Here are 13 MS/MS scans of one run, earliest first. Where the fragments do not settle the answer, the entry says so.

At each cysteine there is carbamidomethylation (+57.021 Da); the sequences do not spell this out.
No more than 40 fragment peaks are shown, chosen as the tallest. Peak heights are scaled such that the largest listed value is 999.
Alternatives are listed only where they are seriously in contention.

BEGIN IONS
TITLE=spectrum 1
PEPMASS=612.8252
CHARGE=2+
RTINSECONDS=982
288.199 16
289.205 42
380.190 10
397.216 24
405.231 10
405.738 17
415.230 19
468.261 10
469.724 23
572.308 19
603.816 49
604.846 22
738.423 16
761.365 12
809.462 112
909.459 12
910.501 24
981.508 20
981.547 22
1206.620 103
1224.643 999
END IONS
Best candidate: SRDQIHAEIR
P(correct): 0.90
Other possibilities: n/a
Calculated mass: 1223.6371 Da | Source protein: UrcA family protein (CCNA_03896, A0A0H3IA78) | Position in protein: 105-114 | Precursor neutral mass: 1223.636 Da
Annotated peaks: 288.199: y2, 603.816: parent-H2O++, 738.423: y6, 981.508: y8, 1224.643: parent

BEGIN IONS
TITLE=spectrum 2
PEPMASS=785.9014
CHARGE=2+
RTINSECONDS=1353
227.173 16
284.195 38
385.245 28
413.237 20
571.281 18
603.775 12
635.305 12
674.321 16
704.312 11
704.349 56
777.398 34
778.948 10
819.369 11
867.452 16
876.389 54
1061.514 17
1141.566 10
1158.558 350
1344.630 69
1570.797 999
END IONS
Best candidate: LLGEPGKGDSFHTGR
P(correct): 0.99
Other possibilities: n/a
Calculated mass: 1569.7900 Da | Source protein: Membrane-bound aldehyde dehydrogenase, large subunit (CCNA_02352, A0A0H3CA84) | Position in protein: 546-560 | Precursor neutral mass: 1569.788 Da
Annotated peaks: 227.173: b2, 284.195: b3, 385.245: a4, 413.237: b4, 635.305: y12-H2O++, 704.349: y6, 819.369: y7, 867.452: b9, 876.389: y8, 1061.514: y10, 1158.558: y11, 1344.630: y13, 1570.797: parent

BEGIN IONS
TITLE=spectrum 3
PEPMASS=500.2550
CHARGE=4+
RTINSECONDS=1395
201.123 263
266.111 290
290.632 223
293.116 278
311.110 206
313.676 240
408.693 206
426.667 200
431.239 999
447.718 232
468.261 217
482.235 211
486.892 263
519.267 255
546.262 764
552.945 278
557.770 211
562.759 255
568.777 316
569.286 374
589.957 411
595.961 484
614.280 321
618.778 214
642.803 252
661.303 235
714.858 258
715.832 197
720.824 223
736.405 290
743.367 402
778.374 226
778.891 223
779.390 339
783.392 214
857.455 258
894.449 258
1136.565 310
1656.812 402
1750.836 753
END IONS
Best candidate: IVETAGYKPQEHVDHFK
P(correct): 0.90
Other possibilities: n/a
Calculated mass: 1997.0007 Da | Source protein: Nitropropane dioxygenase/trans-enoyl-CoA reductase family (CCNA_03085, A0A0H3CC85) | Position in protein: 98-114 | Precursor neutral mass: 1996.991 Da
Annotated peaks: 431.239: y3, 447.718: y7-NH3++, 519.267: y13+++, 546.262: y4, 552.945: y14+++, 568.777: y9++, 595.961: y15+++, 778.374: y13++, 1136.565: y9, 1656.812: y14

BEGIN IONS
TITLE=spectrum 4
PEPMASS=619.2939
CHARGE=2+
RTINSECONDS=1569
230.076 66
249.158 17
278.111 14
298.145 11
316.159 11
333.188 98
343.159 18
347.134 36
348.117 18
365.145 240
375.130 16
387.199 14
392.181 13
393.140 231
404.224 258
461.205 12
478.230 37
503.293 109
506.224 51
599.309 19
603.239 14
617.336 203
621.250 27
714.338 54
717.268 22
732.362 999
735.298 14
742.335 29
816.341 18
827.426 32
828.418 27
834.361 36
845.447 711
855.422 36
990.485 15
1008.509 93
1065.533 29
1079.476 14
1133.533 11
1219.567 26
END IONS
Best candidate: DGGYIDNVAGTR
P(correct): 0.99
Other possibilities: n/a
Calculated mass: 1236.5735 Da | Source protein: TonB-dependent receptor (CCNA_03227, A0A0H3CB54) | Position in protein: 220-231 | Precursor neutral mass: 1236.573 Da
Annotated peaks: 230.076: b3, 316.159: y3-NH3, 333.188: y3, 343.159: internal-IDN, 365.145: a4, 375.130: b4-H2O, 387.199: y4-NH3, 392.181: internal-YID, 393.140: b4, 404.224: y4, 478.230: a5, 503.293: y5, 506.224: b5, 603.239: b6-H2O, 617.336: y6, 621.250: b6, 732.362: y7, 735.298: b7, 828.418: y8-NH3, 834.361: b8, 845.447: y8, 1008.509: y9, 1065.533: y10

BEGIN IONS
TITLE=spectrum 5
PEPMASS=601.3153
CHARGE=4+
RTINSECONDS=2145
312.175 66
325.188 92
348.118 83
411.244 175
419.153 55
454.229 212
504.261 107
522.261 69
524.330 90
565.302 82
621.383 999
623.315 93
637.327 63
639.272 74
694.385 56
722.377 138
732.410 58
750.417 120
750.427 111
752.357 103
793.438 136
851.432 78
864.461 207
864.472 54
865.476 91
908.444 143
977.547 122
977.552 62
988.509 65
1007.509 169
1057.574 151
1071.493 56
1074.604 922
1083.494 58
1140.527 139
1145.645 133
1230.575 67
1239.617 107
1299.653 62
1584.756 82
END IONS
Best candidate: VGVIDHTVADYSAPLNEPIVHR
P(correct): 0.99
Other possibilities: n/a
Calculated mass: 2401.2390 Da | Source protein: Zinc-dependent metalloprotease, MMP subfamily 2 (CCNA_03467, A0A0H3CF07) | Position in protein: 259-280 | Precursor neutral mass: 2401.232 Da
Annotated peaks: 312.175: y2, 325.188: internal-PLN, 411.244: y3, 454.229: internal-PLNE, 504.261: b10++, 524.330: y4, 621.383: y5, 694.385: a7, 722.377: b7, 732.410: y6-H2O, 750.427: y6, 864.472: y7, 977.552: y8, 1007.509: b10, 1057.574: y9-NH3, 1074.604: y9, 1145.645: y10, 1239.617: b12-H2O

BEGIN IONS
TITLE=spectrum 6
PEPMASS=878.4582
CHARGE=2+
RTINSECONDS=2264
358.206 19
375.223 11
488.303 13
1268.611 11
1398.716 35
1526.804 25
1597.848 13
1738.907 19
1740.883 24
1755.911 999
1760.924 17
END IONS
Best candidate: SAAKPNAAEELADLVEK
P(correct): 0.90
Other possibilities: n/a
Calculated mass: 1754.9050 Da | Source protein: UDP-N-acetylglucosamine--N-acetylmuramyl-(pentapeptide) pyrophosphoryl-undecaprenol N-acetylglucosamine transferase (murG, B8H091) | Position in protein: 342-358 | Precursor neutral mass: 1754.902 Da
Annotated peaks: 358.206: b4, 375.223: y3, 488.303: y4, 1268.611: b13, 1398.716: y13, 1526.804: y14, 1597.848: y15, 1755.911: parent

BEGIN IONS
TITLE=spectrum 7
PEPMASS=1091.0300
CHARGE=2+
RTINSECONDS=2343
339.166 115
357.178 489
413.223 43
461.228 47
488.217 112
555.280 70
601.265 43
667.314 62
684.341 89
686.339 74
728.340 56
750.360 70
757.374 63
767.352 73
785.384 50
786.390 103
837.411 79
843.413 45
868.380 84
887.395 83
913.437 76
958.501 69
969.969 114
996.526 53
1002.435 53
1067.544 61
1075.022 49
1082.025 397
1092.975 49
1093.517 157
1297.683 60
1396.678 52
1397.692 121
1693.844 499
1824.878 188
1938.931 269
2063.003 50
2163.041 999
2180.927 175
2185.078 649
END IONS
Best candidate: ELNMPVTPLALNCGSHWNK
P(correct): 0.90
Other possibilities: n/a
Calculated mass: 2180.0507 Da | Source protein: 1-acyl-sn-glycerol-3-phosphate acyltransferase (CCNA_02302, A0A0H3CA30) | Position in protein: 172-190 | Precursor neutral mass: 2180.045 Da
Annotated peaks: 339.166: b3-H2O, 357.178: b3, 488.217: b4, 667.314: b6-NH3, 684.341: b6, 728.340: y6, 785.384: b7, 969.969: y17++, 1002.435: y8, 1082.025: parent-H2O++, 1396.678: y12, 1693.844: y15, 1824.878: y16, 1938.931: y17

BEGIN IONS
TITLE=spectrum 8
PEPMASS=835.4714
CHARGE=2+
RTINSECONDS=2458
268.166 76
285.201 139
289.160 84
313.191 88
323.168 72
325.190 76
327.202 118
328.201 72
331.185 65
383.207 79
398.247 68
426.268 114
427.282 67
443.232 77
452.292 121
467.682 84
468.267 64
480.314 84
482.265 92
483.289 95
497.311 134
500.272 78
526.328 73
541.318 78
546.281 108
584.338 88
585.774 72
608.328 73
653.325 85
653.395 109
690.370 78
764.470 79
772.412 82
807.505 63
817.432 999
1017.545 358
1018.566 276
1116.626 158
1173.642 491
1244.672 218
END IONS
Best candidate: AVLAAAGVTVPGGGLFNR
P(correct): 0.90
Other possibilities: n/a
Calculated mass: 1668.9311 Da | Source protein: D-alanine--D-alanine ligase (ddl, Q9A5A9) | Position in protein: 113-130 | Precursor neutral mass: 1668.928 Da
Annotated peaks: 289.160: y2, 327.202: internal-LAAA, 426.268: b5, 497.311: b6, 500.272: y10-H2O++, 653.395: b8, 817.432: y8, 1017.545: y10, 1116.626: y11, 1173.642: y12, 1244.672: y13

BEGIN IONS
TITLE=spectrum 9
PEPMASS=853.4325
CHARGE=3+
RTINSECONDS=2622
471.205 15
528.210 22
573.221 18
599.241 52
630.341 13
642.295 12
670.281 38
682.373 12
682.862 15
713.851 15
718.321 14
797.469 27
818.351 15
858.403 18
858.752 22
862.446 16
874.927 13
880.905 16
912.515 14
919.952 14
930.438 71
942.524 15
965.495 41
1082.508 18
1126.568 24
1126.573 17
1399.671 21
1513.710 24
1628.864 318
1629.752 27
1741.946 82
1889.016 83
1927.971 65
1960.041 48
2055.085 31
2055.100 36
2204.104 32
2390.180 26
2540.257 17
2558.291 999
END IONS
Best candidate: APWDEAFLPPAPHWQGASQALIR
P(correct): 0.90
Other possibilities: n/a
Calculated mass: 2557.2866 Da | Source protein: Peptidase, M14 family (CCNA_00313, A0A0H3C5L8) | Position in protein: 27-49 | Precursor neutral mass: 2557.276 Da
Annotated peaks: 528.210: internal-PWDE, 599.241: b5, 670.281: b6, 682.373: y12++, 797.469: y8-H2O, 930.438: b8, 1628.864: y15, 1741.946: y16, 1889.016: y17, 1960.041: y18, 2204.104: y20, 2390.180: y21, 2558.291: parent

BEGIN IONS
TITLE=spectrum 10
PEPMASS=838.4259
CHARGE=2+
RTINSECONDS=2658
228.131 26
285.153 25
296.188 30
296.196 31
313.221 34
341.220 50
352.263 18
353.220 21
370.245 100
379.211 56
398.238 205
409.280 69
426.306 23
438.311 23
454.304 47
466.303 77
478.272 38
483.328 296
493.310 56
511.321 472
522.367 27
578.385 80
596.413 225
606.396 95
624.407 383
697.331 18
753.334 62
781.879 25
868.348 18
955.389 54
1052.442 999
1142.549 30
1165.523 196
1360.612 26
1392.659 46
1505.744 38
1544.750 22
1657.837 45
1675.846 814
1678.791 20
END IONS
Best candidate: IGLGGLLPSDCDVFGR
P(correct): 0.99
Other possibilities: n/a
Calculated mass: 1674.8399 Da | Source protein: Hot dog superfamily thioesterase (CCNA_00361, A0A0H3C3E4) | Position in protein: 176-191 | Precursor neutral mass: 1674.837 Da
Annotated peaks: 228.131: internal-GLG, 285.153: internal-GLGG, 313.221: a4, 341.220: b4, 370.245: a5, 379.211: y3, 398.238: b5, 478.272: y4, 483.328: a6, 493.310: b6-H2O, 511.321: b6, 596.413: a7, 606.396: b7-H2O, 624.407: b7, 753.334: y6, 781.879: y15++, 868.348: y7, 955.389: y8, 1052.442: y9, 1165.523: y10, 1392.659: y13, 1505.744: y14, 1544.750: y15-H2O, 1675.846: parent

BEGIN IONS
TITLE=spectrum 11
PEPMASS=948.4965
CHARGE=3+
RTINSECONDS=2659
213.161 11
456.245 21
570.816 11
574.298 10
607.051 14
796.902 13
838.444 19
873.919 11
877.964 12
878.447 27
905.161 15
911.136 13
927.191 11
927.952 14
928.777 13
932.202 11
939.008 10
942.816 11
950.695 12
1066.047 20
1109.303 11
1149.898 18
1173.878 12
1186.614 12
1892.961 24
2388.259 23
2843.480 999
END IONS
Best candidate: LVAGDPVSGHRPSVDVLFNSVAHAVGDK
P(correct): 0.60
Other possibilities: something else (0.40)
Precursor neutral mass: 2842.468 Da
Annotated peaks: 213.161: b2, 456.245: b5, 877.964: y17++, 942.816: parent-NH3+++, 2388.259: y23, 2843.480: parent

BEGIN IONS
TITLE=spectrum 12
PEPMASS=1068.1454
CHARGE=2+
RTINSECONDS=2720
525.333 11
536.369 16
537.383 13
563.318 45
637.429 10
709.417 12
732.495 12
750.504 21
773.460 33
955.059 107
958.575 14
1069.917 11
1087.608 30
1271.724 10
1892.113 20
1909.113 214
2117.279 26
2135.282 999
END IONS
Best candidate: LIPLVTLNALEGKPLPVYGK
P(correct): 0.90
Other possibilities: n/a
Calculated mass: 2134.2766 Da | Source protein: dTDP-glucose 4,6-dehydratase (rfbB, A0A0H3CDX1) | Position in protein: 203-222 | Precursor neutral mass: 2134.276 Da
Annotated peaks: 563.318: y5, 637.429: b6, 732.495: b7-H2O, 750.504: b7, 773.460: y7, 955.059: y18++, 958.575: y9, 1087.608: y10, 1271.724: y12, 1892.113: y18-NH3, 1909.113: y18, 2135.282: parent

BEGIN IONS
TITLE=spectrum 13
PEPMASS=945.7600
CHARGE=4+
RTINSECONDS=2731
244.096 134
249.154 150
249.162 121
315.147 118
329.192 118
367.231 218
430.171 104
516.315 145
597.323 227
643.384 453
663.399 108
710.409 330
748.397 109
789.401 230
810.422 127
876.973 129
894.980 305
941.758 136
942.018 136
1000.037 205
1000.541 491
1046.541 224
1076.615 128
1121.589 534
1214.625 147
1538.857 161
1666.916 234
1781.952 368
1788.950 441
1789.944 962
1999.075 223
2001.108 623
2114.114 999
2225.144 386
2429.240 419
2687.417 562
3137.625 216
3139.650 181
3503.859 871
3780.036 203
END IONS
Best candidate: YLGPLVPKEELIWQDPIPAVDHPLADDKDIAALK
P(correct): 0.60
Other possibilities: something else (0.40)
Precursor neutral mass: 3779.011 Da
Annotated peaks: 249.162: a2, 315.147: internal-WQ, 367.231: internal-GPLV, 430.171: internal-WQD, 597.323: internal-PKEEL, 643.384: b6, 710.409: internal-PKEELI, 894.980: y17++, 1000.037: y19++, 1046.541: y28+++, 1121.589: y21++, 1214.625: y22++, 1538.857: b13, 1666.916: b14, 1781.952: b15, 1788.950: y17, 1999.075: y19, 2114.114: y20, 2225.144: y21-NH3, 3137.625: y28, 3503.859: y32, 3780.036: parent

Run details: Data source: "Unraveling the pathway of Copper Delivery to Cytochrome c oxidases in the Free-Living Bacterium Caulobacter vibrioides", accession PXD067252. Source organism: Caulobacter vibrioides NA1000. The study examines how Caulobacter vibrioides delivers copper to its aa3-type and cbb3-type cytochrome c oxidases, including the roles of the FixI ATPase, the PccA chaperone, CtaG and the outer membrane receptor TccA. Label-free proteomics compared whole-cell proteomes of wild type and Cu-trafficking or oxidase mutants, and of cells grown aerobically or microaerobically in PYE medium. Peptides were produced with trypsin as the protease. Which instrument? timsTOF Pro.